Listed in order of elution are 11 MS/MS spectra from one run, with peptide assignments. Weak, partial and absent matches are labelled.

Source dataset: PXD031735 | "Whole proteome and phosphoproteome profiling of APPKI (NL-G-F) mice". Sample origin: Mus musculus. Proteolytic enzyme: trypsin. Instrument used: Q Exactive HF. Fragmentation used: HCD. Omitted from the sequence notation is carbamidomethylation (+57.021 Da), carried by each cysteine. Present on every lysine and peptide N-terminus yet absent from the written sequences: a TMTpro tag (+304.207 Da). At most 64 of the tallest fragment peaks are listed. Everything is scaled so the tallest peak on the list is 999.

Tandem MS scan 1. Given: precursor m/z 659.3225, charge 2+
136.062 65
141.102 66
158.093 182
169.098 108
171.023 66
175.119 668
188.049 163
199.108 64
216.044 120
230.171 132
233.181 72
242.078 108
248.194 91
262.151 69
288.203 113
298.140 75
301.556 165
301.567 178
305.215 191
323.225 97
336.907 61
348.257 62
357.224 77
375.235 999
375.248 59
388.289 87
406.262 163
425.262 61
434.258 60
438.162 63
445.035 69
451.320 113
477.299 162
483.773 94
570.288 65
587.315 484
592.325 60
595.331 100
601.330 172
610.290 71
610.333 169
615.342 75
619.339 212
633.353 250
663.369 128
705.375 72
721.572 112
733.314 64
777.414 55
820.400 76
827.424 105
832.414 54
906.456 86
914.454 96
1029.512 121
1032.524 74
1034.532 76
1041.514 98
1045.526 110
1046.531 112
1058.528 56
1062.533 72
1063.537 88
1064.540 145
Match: TASS(ph)PDSLR
Match probability: 90%
Lower-ranked matches: TAS(ph)SPDSLR (confidence 10%)
These differ only in where the modification sits.
Formula: C45[13C]7H90N13[15N]2O22P | Calculated mass: 1316.6298 Da | Share of listed intensity explained: 42% | Organism: Mus musculus
Labelled peaks, taking the likeliest candidate: 175.119 (y1), 288.203 (y2), 375.235 (y3), 587.315 (y5), 406.262 (b1), 477.299 (b2), 158.093 (y1-NH3), 357.224 (y3-H2O), 570.288 (y5-NH3), 633.353 (b4-H3PO4), 610.333 (parent-H3PO4 2+), 305.215 (intact tag)

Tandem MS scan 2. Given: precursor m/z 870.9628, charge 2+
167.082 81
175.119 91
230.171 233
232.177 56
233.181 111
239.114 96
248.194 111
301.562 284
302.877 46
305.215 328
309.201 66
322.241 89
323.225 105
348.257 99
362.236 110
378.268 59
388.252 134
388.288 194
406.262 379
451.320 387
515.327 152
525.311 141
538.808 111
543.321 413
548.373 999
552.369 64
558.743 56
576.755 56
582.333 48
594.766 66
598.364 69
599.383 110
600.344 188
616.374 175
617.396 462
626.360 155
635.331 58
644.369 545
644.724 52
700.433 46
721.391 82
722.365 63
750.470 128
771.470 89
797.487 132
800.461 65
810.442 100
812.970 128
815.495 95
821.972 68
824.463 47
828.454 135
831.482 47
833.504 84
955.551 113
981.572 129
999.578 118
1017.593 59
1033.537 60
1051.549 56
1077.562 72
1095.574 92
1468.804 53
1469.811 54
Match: THTPSPTS(ph)PK
Match probability: 98%
Formula: C61[13C]14H124N15[15N]4O25P | Calculated mass: 1739.9104 Da | Share of listed intensity explained: 55% | Organism: Mus musculus
Labelled peaks: 451.320 (y1), 548.373 (y2), 406.262 (b1), 543.321 (b2), 644.369 (b3), 828.454 (b5), 617.396 (y3-H3PO4), 815.495 (y5-H3PO4), 999.578 (y7-H3PO4), 525.311 (b2-H2O), 626.360 (b3-H2O), 810.442 (b5-H2O), 1095.574 (b8-H3PO4), 378.268 (a1), 515.327 (a2), 616.374 (a3), 800.461 (a5), 821.972 (parent-H3PO4 2+), 239.114 (int HT), 305.215 (intact tag)

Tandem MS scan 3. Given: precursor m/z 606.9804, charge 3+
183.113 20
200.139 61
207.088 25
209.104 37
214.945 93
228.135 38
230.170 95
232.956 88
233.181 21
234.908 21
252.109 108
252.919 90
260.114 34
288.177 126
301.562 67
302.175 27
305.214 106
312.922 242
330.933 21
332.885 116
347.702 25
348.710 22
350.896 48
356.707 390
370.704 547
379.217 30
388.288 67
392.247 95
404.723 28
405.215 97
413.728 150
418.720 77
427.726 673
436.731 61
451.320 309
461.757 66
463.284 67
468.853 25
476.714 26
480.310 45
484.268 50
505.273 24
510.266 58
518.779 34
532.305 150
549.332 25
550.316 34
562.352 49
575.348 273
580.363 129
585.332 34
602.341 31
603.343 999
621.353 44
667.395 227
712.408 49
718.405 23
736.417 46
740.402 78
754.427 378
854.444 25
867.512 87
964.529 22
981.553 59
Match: SAS(ph)AHNLSSEK
Match probability: 99%
Formula: C61[13C]14H126N17[15N]4O28P | Calculated mass: 1817.9170 Da | Share of listed intensity explained: 60% | Organism: Mus musculus
Labelled peaks: 451.320 (y1), 580.363 (y2), 667.395 (y3), 754.427 (y4), 867.512 (y5), 981.553 (y6), 392.247 (b1), 463.284 (b2), 476.714 (b6 2+), 562.352 (y2-H2O), 736.417 (y4-H2O), 964.529 (y6-NH3), 532.305 (b3-H3PO4), 603.343 (b4-H3PO4), 740.402 (b5-H3PO4), 370.704 (b5-H3PO4 2+), 854.444 (b6-H3PO4), 427.726 (b6-H3PO4 2+), 484.268 (b7-H3PO4 2+), 200.139 (int NL-CO), 209.104 (int AH), 228.135 (int NL), 252.109 (int HN), 305.214 (intact tag)

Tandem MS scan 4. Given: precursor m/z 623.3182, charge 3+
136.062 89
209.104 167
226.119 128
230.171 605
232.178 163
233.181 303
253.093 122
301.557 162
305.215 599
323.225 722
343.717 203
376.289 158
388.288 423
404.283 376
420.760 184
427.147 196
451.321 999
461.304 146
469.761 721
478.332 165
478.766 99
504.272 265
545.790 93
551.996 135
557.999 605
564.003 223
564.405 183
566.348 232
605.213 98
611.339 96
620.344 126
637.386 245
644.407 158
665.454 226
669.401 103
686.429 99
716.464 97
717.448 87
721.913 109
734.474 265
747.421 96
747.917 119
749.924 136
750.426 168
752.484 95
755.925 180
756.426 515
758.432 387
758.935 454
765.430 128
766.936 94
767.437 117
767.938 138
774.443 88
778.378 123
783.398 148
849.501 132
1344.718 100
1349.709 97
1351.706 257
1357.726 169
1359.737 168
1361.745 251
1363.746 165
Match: VGS(ph)RHDS(ph)TLK
Match probability: 95%
Formula: C61[13C]14H130N18[15N]4O28P2 | Calculated mass: 1866.9251 Da | Share of listed intensity explained: 28% | Organism: Mus musculus
Labelled peaks: 451.321 (y1), 564.405 (y2), 665.454 (y3), 404.283 (b1), 461.304 (b2), 734.474 (y4-H3PO4), 849.501 (y5-H3PO4), 686.429 (b4-H3PO4), 343.717 (b4-H3PO4 2+), 469.761 (b6-H3PO4 2+), 376.289 (a1), 305.215 (intact tag)

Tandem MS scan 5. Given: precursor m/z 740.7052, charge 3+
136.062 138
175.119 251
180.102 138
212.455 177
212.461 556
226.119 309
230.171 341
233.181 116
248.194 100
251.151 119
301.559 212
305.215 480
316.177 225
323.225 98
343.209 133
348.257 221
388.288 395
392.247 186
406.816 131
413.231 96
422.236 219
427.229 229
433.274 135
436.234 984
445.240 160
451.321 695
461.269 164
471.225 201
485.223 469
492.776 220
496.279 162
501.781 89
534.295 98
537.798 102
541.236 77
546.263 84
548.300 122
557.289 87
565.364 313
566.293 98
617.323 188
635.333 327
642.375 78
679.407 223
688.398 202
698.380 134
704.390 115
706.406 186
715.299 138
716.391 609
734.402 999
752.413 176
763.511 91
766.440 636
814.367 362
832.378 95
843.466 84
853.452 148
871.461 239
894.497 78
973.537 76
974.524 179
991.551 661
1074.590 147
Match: SS(ph)SSVHLM(ox)PQSNNK
Match probability: 80%
Lower-ranked matches: S(ph)SSSVHLM(ox)PQSNNK (confidence 10%); SSS(ph)SVHLM(ox)PQSNNK (confidence 5%)
These differ only in where the modification sits.
Organism: Mus musculus
Labelled peaks, taking the likeliest candidate: 451.321 (y1), 565.364 (y2), 679.407 (y3), 766.440 (y4), 894.497 (y5), 991.551 (y6), 496.279 (y6 2+), 392.247 (b1), 832.378 (b5), 485.223 (b6 2+), 973.537 (y6-H2O), 974.524 (y6-NH3), 1074.590 (y7-CH4SO), 461.269 (b2-H3PO4), 541.236 (b2-H2O), 548.300 (b3-H3PO4), 635.333 (b4-H3PO4), 715.299 (b4-H2O), 734.402 (b5-H3PO4), 814.367 (b5-H2O), 871.461 (b6-H3PO4), 436.234 (b6-H3PO4 2+), 492.776 (b7-H3PO4 2+), 566.293 (b8-H3PO4 2+), 226.119 (int PQ), 251.151 (int HL), 305.215 (intact tag)

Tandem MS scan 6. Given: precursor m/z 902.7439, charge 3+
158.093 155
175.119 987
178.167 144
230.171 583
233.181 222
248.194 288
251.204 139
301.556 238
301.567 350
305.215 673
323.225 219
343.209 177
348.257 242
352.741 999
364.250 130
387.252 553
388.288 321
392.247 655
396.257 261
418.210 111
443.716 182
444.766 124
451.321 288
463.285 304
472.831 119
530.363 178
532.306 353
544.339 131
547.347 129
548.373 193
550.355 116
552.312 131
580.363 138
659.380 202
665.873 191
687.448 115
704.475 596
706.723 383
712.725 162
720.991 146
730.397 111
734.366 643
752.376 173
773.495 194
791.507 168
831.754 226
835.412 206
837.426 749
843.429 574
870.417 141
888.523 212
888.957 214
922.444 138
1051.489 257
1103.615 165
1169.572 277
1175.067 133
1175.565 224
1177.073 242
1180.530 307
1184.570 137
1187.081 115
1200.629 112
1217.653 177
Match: SAS(ph)SDTSEELNSQDS(ph)PKR
Match probability: 75%
Lower-ranked matches: SASS(ph)DTSEELNSQDS(ph)PKR (confidence 15%); SASSDT(ph)SEELNSQDS(ph)PKR (confidence 10%)
These differ only in where the modification sits.
Organism: Mus musculus
Labelled peaks, taking the likeliest candidate: 175.119 (y1), 704.475 (y3), 352.741 (y3 2+), 392.247 (b1), 463.285 (b2), 158.093 (y1-NH3), 687.448 (y3-NH3), 773.495 (y4-H3PO4), 387.252 (y4-H3PO4 2+), 888.523 (y5-H3PO4), 444.766 (y5-H3PO4 2+), 1103.615 (y7-H3PO4), 1184.570 (y7-NH3), 552.312 (y7-H3PO4 2+), 1217.653 (y8-H3PO4), 665.873 (y9-H3PO4 2+), 730.397 (y10-H3PO4 2+), 888.957 (y13-H3PO4 2+), 532.306 (b3-H3PO4), 734.366 (b5-H3PO4), 835.412 (b6-H3PO4), 922.444 (b7-H3PO4), 1051.489 (b8-H3PO4), 1180.530 (b9-H3PO4), 364.250 (a1), 530.363 (int PK), 305.215 (intact tag)

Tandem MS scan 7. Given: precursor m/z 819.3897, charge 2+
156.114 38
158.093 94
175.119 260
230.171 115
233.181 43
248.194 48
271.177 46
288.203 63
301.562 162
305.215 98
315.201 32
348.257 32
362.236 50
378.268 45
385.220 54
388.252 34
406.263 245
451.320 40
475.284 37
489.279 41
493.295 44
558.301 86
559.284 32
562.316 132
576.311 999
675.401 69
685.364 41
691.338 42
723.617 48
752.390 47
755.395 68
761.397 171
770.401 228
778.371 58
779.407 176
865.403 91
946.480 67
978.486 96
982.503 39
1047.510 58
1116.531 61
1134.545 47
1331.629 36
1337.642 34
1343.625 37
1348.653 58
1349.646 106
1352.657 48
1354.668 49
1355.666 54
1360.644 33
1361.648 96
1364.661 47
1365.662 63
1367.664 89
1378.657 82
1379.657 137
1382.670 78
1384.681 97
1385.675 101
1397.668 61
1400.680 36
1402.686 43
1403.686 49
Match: TSS(ph)LSSDSSNLR
Match probability: 98%
Formula: C56[13C]7H110N17[15N]2O29P | Calculated mass: 1636.7630 Da | Share of listed intensity explained: 52% | Organism: Mus musculus
Labelled peaks: 175.119 (y1), 288.203 (y2), 489.279 (y4), 576.311 (y5), 691.338 (y6), 778.371 (y7), 865.403 (y8), 978.486 (y9), 406.263 (b1), 493.295 (b2), 158.093 (y1-NH3), 271.177 (y2-NH3), 385.220 (y3-NH3), 558.301 (y5-H2O), 559.284 (y5-NH3), 1047.510 (y10-H3PO4), 1134.545 (y11-H3PO4), 475.284 (b2-H2O), 562.316 (b3-H3PO4), 675.401 (b4-H3PO4), 378.268 (a1), 770.401 (parent-H3PO4 2+), 305.215 (intact tag)

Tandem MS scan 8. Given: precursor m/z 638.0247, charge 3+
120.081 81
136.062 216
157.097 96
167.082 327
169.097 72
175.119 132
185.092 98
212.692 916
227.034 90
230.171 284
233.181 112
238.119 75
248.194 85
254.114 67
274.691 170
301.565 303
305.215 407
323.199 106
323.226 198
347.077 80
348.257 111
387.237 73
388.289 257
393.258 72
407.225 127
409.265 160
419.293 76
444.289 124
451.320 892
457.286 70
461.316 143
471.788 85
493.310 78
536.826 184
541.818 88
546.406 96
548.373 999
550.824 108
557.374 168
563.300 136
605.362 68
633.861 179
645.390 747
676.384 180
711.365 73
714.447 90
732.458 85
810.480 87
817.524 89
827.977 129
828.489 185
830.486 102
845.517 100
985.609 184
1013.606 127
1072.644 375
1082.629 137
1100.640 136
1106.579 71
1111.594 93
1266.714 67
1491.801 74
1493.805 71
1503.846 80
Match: RLPSSPASPS(ph)PK
Match probability: 80%
Lower-ranked matches: RLPSSPAS(ph)PSPK (confidence 20%)
These differ only in where the modification sits.
Organism: Mus musculus
Labelled peaks, taking the likeliest candidate: 451.320 (y1), 548.373 (y2), 274.691 (y2 2+), 461.316 (b1), 845.517 (b5), 471.788 (b6 2+), 1013.606 (b7), 1100.640 (b8), 550.824 (b8 2+), 714.447 (y4-H3PO4), 557.374 (b2-NH3), 828.489 (b5-NH3), 1082.629 (b8-H2O), 541.818 (b8-H2O 2+), 1266.714 (b10-H3PO4), 633.861 (b10-H3PO4 2+), 546.406 (a2), 817.524 (a5), 985.609 (a7), 1072.644 (a8), 605.362 (parent-H3PO4 3+), 305.215 (intact tag)

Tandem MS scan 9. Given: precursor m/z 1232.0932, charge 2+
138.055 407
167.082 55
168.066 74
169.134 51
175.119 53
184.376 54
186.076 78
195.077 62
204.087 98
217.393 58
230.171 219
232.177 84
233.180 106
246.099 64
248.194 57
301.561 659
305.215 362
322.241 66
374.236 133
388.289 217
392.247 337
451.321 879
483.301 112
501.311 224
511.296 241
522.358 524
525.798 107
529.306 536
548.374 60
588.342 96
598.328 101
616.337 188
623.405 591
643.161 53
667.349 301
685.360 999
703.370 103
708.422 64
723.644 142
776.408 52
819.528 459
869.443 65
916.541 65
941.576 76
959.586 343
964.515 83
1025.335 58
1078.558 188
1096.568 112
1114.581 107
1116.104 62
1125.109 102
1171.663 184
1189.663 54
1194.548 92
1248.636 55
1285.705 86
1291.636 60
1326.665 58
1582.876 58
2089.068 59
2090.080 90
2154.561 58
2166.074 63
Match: SHSS(ph)PSLNPDAS(ph)PVTAK
Match probability: 70%
Lower-ranked matches: SHSSPS(ph)LNPDAS(ph)PVTAK (confidence 25%)
These differ only in where the modification sits.
Organism: Mus musculus
Labelled peaks, taking the likeliest candidate: 451.321 (y1), 522.358 (y2), 623.405 (y3), 819.528 (y5), 392.247 (b1), 529.306 (b2), 616.337 (b3), 1194.548 (b8), 959.586 (y7-H3PO4), 1171.663 (y9-H3PO4), 1285.705 (y10-H3PO4), 1582.876 (y13-H3PO4), 511.296 (b2-H2O), 598.328 (b3-H2O), 685.360 (b4-H3PO4), 869.443 (b6-H3PO4), 1096.568 (b8-H3PO4), 501.311 (a2), 588.342 (a3), 305.215 (intact tag)

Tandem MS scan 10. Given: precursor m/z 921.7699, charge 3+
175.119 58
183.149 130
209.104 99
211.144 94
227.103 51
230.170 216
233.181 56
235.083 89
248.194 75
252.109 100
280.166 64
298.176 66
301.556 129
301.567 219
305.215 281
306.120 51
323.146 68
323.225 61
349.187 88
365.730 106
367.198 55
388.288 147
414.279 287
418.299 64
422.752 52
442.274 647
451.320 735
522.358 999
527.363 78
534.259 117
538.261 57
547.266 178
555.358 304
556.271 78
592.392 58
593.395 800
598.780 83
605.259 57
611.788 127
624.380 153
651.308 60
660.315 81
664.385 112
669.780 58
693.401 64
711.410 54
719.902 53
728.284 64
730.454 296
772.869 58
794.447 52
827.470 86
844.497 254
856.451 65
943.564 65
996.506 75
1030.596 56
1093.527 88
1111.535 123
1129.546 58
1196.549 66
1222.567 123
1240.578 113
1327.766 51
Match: HLS(ph)STS(ph)DDEPLSSVNHAAK
Match probability: 30%
Lower-ranked matches: HLSS(ph)TS(ph)DDEPLSSVNHAAK (confidence 25%); HLSS(ph)T(ph)SDDEPLSSVNHAAK (confidence 15%); HLS(ph)ST(ph)SDDEPLSSVNHAAK (confidence 15%)
These differ only in where the modification sits.
Organism: Mus musculus
Labelled peaks, taking the likeliest candidate: 451.320 (y1), 522.358 (y2), 593.395 (y3), 730.454 (y4), 365.730 (y4 2+), 844.497 (y5), 422.752 (y5 2+), 943.564 (y6), 1030.596 (y7), 1327.766 (y10), 664.385 (y10 2+), 442.274 (b1), 555.358 (b2), 827.470 (y5-NH3), 719.902 (y11-H2O 2+), 624.380 (b3-H3PO4), 711.410 (b4-H3PO4), 605.259 (b8-H3PO4 2+), 669.780 (b9-H3PO4 2+), 414.279 (a1), 527.363 (a2), 183.149 (int PL-CO), 209.104 (int HA), 211.144 (int PL), 227.103 (int EP), 252.109 (int NH), 280.166 (int PLS-H2O), 298.176 (int PLS), 323.146 (int NHA), 305.215 (intact tag)

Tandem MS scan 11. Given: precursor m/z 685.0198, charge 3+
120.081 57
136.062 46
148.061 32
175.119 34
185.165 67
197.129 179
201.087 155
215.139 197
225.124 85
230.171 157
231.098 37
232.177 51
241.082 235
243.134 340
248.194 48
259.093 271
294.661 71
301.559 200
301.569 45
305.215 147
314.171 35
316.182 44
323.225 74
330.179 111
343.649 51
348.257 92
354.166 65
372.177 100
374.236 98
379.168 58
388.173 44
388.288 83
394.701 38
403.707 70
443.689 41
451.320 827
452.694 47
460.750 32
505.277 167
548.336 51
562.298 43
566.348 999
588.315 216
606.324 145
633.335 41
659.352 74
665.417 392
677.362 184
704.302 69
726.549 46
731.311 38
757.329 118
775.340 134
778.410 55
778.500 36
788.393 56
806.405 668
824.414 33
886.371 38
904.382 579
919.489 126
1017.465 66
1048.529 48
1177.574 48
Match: S(ph)MTAELEELVDK
Match probability: 95%
Formula: C73[13C]14H148N15[15N]4O32PS | Calculated mass: 2052.0347 Da | Share of listed intensity explained: 72%
Labelled peaks: 451.320 (y1), 566.348 (y2), 665.417 (y3), 778.500 (y4), 704.302 (b3), 775.340 (b4), 904.382 (b5), 1017.465 (b6), 548.336 (y2-H2O), 505.277 (b2-H3PO4), 606.324 (b3-H3PO4), 677.362 (b4-H3PO4), 757.329 (b4-H2O), 806.405 (b5-H3PO4), 886.371 (b5-H2O), 919.489 (b6-H3PO4), 1048.529 (b7-H3PO4), 1177.574 (b8-H3PO4), 201.087 (int AE), 215.139 (int EL-CO), 225.124 (int EL-H2O), 231.098 (int EE-CO), 241.082 (int EE-H2O), 243.134 (int EL), 259.093 (int EE), 314.171 (int AEL), 354.166 (int ELE-H2O), 372.177 (int ELE), 305.215 (intact tag)